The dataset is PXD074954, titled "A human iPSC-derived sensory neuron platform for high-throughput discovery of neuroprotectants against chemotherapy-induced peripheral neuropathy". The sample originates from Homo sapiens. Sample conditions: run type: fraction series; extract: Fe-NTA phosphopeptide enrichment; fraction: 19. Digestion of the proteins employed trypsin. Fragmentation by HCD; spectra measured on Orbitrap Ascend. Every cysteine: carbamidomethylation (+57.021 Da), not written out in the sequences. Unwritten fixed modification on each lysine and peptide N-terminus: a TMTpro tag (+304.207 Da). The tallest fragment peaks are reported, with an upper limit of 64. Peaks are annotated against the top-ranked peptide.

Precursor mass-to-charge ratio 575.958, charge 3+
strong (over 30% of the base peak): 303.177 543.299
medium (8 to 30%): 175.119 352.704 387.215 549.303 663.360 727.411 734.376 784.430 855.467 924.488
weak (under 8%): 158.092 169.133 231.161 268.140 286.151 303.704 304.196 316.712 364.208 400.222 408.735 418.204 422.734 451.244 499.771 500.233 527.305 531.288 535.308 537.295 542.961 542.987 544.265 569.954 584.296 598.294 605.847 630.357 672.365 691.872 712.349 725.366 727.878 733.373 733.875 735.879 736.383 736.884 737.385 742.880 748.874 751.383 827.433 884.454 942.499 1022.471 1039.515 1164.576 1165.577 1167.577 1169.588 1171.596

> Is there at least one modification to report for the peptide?
The answer is yes: phosphorylation on S4.

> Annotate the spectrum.
ion	m/z
y1	175.119
y3	303.177
y4	418.204
y5	531.288
y6	630.357
y7	727.411
y7++	364.208
y8	784.430
y9	855.467
y10	1022.471
b1++	231.161
b3++	352.704
b6++	500.233
b8++	598.294
b10++	712.349
y1-NH3	158.092
y3-NH3	286.151
y10-H3PO4	924.488
y11-H3PO4	1039.515
y12-H3PO4	1167.577
y12-H3PO4++	584.296
b4-H3PO4++	387.215
b5-H3PO4++	422.734
b6-H3PO4++	451.244
b7-H3PO4++	499.771
b8-H3PO4++	549.303
b9-H3PO4++	605.847
b10-H3PO4++	663.360
b11-H3PO4++	691.872
precursor-H3PO4+++	543.299
precursor-H2O+++	569.954

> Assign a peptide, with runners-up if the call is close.
RQDS[+79.9663]AGPVLDGAR
Confidence: near certain